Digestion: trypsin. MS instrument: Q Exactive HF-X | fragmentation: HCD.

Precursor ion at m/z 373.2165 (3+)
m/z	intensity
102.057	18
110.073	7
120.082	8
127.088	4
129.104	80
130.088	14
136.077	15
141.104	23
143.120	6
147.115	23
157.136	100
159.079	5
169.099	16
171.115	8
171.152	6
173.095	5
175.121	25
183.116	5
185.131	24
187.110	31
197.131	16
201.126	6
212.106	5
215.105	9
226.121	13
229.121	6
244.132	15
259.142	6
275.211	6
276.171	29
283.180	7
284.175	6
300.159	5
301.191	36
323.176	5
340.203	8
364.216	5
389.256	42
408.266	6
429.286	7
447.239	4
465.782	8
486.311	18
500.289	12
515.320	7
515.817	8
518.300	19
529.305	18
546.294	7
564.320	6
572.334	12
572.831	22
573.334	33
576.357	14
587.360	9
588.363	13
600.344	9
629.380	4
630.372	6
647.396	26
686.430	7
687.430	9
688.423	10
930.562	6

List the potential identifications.
KIATDAEITR
Estimated confidence: 0.99

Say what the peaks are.
imm E	102.057
y1	175.121
y2-NH3	259.142
y2	276.171
y3	389.256
y4-H2O	500.289
y4	518.300
b5	529.305
b6	600.344